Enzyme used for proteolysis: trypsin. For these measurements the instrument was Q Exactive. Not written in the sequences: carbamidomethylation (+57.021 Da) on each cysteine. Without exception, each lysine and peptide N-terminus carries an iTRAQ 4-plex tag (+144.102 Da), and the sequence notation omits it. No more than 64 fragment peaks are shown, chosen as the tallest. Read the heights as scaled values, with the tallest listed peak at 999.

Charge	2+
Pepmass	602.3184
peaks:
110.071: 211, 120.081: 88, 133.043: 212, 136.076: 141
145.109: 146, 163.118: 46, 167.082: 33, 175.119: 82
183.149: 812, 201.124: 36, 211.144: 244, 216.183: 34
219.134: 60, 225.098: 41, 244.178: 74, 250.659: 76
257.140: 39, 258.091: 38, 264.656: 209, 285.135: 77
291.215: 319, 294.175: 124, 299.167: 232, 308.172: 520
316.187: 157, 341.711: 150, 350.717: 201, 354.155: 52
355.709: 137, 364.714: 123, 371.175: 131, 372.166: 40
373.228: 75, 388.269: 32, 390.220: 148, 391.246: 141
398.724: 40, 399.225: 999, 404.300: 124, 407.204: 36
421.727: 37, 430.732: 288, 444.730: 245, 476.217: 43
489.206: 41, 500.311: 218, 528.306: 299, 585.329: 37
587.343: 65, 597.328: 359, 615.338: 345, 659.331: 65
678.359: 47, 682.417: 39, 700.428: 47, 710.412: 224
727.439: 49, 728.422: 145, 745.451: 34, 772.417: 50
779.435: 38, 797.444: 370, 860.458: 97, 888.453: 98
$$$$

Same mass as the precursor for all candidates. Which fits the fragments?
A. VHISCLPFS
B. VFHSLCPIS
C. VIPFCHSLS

B - VFHSLCPIS. b and y ions that find a matching peak: 1 for A, 13 for B and 2 for C.

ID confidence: confident
Fragment assignments:
- 110.071: imm. H
- 120.081: imm. F
- 133.043: imm. C(cam)
- 145.109: intact tag
- 201.124: y2-H2O
- 216.183: a1
- 219.134: y2
- 244.178: b1
- 299.167: b4-H2O++
- 308.172: b4++
- 316.187: y3
- 354.155: int FHS-H2O
- 355.709: b5-H2O++
- 364.714: b5++
- 371.175: int LCP
- 372.166: int FHS
- 391.246: b2
- 407.204: y7++
- 444.730: b6++
- 476.217: y4
- 500.311: a3
- 528.306: b3
- 587.343: a4
- 597.328: b4-H2O
- 615.338: b4
- 700.428: a5
- 710.412: b5-H2O
- 728.422: b5
- 860.458: a6
- 888.453: b6